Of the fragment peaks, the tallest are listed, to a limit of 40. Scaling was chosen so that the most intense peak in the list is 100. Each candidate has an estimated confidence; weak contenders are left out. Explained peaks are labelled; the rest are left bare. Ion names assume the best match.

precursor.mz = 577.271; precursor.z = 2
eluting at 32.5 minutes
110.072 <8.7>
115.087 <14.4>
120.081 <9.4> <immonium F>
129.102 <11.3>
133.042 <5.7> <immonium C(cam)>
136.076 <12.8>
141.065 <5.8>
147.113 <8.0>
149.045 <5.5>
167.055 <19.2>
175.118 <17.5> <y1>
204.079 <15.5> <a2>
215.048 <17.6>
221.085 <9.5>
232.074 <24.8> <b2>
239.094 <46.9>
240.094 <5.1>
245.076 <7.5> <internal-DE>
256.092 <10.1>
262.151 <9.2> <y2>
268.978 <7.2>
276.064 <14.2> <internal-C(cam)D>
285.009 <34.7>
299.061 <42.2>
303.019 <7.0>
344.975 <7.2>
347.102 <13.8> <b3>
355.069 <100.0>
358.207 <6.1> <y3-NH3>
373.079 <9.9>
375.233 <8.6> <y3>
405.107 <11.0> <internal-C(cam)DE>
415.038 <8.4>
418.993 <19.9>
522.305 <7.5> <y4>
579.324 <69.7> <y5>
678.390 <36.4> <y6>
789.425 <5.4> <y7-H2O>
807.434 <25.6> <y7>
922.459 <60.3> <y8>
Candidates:
1. AC(cam)DEVGFLSR - confident
Mods: carbamidomethylation on C2
Chemical formula: C48H76N14O17S
Monoisotopic mass: 1152.5234 Da
Matched intensity: 46%
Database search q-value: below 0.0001
Observed mass: 1152.527 Da

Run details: The peptides come from proteins digested with trypsin. Which instrument and fragmentation? Q Exactive and HCD.